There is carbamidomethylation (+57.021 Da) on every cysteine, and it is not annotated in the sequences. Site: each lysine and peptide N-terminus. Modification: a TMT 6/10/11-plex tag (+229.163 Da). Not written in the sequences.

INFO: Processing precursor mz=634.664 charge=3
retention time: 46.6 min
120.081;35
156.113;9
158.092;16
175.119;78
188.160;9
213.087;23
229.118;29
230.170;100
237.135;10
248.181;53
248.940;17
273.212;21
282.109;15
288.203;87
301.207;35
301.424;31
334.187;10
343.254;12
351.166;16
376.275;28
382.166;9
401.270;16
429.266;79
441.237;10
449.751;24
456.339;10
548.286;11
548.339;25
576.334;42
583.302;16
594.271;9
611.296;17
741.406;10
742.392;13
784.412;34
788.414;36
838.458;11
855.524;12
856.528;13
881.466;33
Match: AQFPDSEPPRMELR
Probability correct: 0.99
Modifications: only the fixed ones
Share of listed intensity explained: 68%
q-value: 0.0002
Ion assignments: imm(F) at 120.081, y1-NH3 at 158.092, y1 at 175.119, internal-PD at 213.087, tag ion at 230.170, a1 at 273.212, y2 at 288.203, b1 at 301.207, a2 at 401.270, b2 at 429.266, y7-NH3++ at 441.237, y7++ at 449.751, y4 at 548.286, a3 at 548.339, b3 at 576.334, internal-PPRME at 611.296, y6-NH3 at 784.412, b5 at 788.414, y7-NH3 at 881.466

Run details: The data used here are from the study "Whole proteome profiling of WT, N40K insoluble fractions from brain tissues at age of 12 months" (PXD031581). Derived from Mus musculus. Sample conditions: run type: fraction series; material: hippocampus; time: 12 months of age; extract: RIPA-insoluble fraction (8 M urea, 2% SDS); tmt mix: wild type and N40K transgenic; fraction: 35. Digestion enzyme: trypsin. Tandem mass spectra were obtained on Q Exactive HF by means of HCD fragmentation.